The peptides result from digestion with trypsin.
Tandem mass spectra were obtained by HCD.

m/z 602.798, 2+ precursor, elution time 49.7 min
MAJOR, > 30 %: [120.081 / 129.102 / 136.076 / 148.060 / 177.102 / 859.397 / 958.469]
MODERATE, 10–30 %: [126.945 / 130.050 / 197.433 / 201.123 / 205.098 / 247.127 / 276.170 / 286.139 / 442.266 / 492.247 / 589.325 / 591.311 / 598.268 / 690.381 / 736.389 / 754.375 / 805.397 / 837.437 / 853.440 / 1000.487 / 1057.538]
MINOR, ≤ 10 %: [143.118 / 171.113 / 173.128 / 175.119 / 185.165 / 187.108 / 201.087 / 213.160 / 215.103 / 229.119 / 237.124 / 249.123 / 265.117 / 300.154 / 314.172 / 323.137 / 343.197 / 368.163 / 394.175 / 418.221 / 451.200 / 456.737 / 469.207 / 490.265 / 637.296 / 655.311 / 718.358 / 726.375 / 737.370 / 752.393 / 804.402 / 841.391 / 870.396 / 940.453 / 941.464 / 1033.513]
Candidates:
  GFYTFKDVVE [99%]
PTMs: none; Elemental formula: C58H81N11O17; Calculated monoisotopic mass: 1203.5812 Da; Share of listed intensity explained: 71%; Bonds covered: 7 of 9; Neutral mass: 1203.581 Da; Termini: one end was not made by the enzyme
Peaks accounted for:
mz,ion
148.060,y1
247.127,y2
589.325,y5
736.389,y6
837.437,y7
1000.487,y8
205.098,b2
368.163,b3
469.207,b4
859.397,b7
958.469,b8
1057.538,b9
130.050,y1-H2O
229.119,y2-H2O
492.247,y8-NH3²⁺
451.200,b4-H2O
598.268,b5-H2O
726.375,b6-H2O
841.391,b7-H2O
940.453,b8-H2O
177.102,a2
187.108,int(DV-CO)
215.103,int(DV)
237.124,int(YT-CO)
249.123,int(TF)
265.117,int(YT)
276.170,int(FK)
314.172,int(DVV)
343.197,int(KDV)
442.266,int(KDVV)
490.265,int(FKDV)
120.081,F immonium
136.076,Y immonium
941.464,b8-H2O+i